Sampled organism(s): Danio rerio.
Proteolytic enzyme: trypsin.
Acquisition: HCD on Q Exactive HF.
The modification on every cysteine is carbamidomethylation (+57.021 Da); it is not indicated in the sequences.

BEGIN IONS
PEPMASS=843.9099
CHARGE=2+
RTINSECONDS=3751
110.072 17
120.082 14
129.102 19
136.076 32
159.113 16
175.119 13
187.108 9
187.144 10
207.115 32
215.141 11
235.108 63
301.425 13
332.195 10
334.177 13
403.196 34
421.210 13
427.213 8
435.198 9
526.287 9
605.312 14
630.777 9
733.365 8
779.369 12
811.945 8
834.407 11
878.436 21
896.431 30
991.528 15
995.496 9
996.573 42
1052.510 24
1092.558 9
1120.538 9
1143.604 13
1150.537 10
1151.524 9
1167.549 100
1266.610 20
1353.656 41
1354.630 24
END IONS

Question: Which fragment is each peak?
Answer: y1 +R at 175.119 | y3 +ME at 435.198 | y5 +GL at 605.312 | y6 +Q at 733.365 | y7 +Y at 896.431 | y8 +V at 995.496 | y9 +G at 1052.510 | y10 +N(+0.98) at 1167.549 | y11 +V at 1266.610 | y12 +S at 1353.656 | b2 +AY at 235.108 | b3 +V at 334.177 | b4 +S at 421.210 | y7-H2O at 878.436 | y10-NH3 at 1150.537 | b4-H2O at 403.196 | a2 at 207.115 | int(VS-CO) at 159.113 | int(VS) at 187.108 | immonium Y at 136.076

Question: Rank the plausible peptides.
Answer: AYVSVN(+0.98)GVYQGLMER
ID confidence: 99%

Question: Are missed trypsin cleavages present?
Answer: No missed sites.

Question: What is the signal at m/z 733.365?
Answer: It is y6 at m/z 733.365: the last 6 residues (QGLMER), charge 1+.